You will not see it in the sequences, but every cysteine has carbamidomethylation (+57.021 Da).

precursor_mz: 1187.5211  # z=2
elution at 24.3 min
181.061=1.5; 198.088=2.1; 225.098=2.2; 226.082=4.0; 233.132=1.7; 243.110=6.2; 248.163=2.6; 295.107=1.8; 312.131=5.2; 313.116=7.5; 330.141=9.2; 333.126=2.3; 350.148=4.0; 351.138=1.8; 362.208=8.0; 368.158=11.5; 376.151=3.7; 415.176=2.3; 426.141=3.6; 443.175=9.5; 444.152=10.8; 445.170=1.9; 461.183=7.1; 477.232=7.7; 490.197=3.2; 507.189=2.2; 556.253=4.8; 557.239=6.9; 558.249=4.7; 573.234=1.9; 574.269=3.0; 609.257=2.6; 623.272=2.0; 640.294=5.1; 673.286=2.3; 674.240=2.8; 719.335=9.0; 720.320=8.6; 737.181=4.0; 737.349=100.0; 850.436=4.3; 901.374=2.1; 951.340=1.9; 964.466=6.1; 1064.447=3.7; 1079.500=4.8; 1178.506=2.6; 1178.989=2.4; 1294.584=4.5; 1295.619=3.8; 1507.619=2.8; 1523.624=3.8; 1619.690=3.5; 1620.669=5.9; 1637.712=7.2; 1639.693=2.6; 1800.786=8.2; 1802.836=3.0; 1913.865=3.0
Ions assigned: 225.10 is b(2)-H2O, 226.08 is b(2)-NH3, 243.11 is b(2), 248.16 is y(2), 312.13 is b(3)-H2O, 313.12 is b(3)-NH3, 330.14 is b(3), 333.13 is internal NSM, 362.21 is y(3), 376.15 is internal PYD, 443.18 is b(4)-H2O, 444.15 is b(4)-NH3, 445.17 is internal NDSQ, 461.18 is b(4), 477.23 is y(4), 490.20 is internal PYDN, 507.19 is internal YNND, 556.25 is b(5)-H2O, 557.24 is b(5)-NH3, 574.27 is b(5), 623.27 is y(5)-NH3, 640.29 is y(5), 719.34 is y(6)-H2O, 720.32 is y(6)-NH3, 737.35 is y(6), 850.44 is y(7), 964.47 is y(8), 1079.50 is y(9), 1178.51 is precursor-H2O^2+, 1178.99 is precursor-NH3^2+, 1294.58 is y(11), 1619.69 is b(14)-H2O, 1620.67 is b(14)-NH3, 1637.71 is b(14), 1800.79 is y(15), 1913.87 is y(16)
Top hit: QNSMIYNNDSQDNIPYDNTK 0.99
Modifications: none
Cleavages seen: 13 of 19
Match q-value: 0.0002
Measured neutral mass: 2373.028 Da
Order not shown by the fragments: Q1-N2, Y6-D9, S10-Q11, T19-K20

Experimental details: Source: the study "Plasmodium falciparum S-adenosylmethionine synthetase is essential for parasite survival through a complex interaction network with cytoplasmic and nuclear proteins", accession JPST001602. Sample conditions: organism: Plasmodium falciparum; strain: NF54; extract: streptavidin pull-down of biotinylated proteins; method: nanoLC-MS/MS Orbitrap Exploris 480 DDA positive mode. Proteolytic enzyme: trypsin. The data were collected using HCD fragmentation.